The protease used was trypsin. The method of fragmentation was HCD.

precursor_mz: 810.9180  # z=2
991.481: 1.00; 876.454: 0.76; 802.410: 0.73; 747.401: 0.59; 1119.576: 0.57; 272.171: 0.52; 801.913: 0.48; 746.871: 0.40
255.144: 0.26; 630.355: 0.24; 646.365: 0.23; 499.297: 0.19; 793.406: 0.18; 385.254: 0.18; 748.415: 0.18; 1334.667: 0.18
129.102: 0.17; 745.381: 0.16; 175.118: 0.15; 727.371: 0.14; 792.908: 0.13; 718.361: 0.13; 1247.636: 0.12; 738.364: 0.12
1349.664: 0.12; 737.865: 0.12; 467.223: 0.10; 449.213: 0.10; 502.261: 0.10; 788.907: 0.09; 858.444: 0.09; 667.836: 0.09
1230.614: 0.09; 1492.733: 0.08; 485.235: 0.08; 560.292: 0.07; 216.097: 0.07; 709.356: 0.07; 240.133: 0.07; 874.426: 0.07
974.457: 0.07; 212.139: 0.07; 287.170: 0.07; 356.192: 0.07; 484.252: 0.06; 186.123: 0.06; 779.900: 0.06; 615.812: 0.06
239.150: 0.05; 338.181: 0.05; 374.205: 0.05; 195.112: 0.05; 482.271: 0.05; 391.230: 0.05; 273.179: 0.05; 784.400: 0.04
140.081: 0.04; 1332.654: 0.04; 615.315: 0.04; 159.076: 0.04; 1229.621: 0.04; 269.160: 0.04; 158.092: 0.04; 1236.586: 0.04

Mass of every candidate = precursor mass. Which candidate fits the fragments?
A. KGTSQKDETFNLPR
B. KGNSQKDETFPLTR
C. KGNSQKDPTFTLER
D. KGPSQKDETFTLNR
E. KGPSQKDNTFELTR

Result: A, KGTSQKDETFNLPR. The matched b and y ions number 24 for A, 5 for B, 5 for C, 6 for D and 5 for E.

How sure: very strong
Fragment matches:
m/z 175.118: y1
m/z 272.171: y2
m/z 385.254: y3
m/z 499.297: y4
m/z 646.365: y5
m/z 876.454: y7
m/z 991.481: y8
m/z 1119.576: y9
m/z 560.292: y9(2+)
m/z 1247.636: y10
m/z 1334.667: y11
m/z 667.836: y11(2+)
m/z 718.361: y12(2+)
m/z 1492.733: y13
m/z 746.871: y13(2+)
m/z 186.123: b2
m/z 287.170: b3
m/z 374.205: b4
m/z 502.261: b5
m/z 630.355: b6
m/z 745.381: b7
m/z 874.426: b8
m/z 1236.586: b11
m/z 1349.664: b12
m/z 158.092: y1-NH3
m/z 255.144: y2-NH3
m/z 482.271: y4-NH3
m/z 858.444: y7-H2O
m/z 974.457: y8-NH3
m/z 1229.621: y10-H2O
m/z 1230.614: y10-NH3
m/z 615.315: y10-H2O(2+)
m/z 615.812: y10-NH3(2+)
m/z 709.356: y12-H2O(2+)
m/z 737.865: y13-H2O(2+)
m/z 738.364: y13-NH3(2+)
m/z 269.160: b3-H2O
m/z 356.192: b4-H2O
m/z 484.252: b5-H2O
m/z 485.235: b5-NH3
m/z 727.371: b7-H2O
m/z 801.913: precursor-H2O(2+)
m/z 802.410: precursor-NH3(2+)
m/z 159.076: int GT
m/z 216.097: int SQ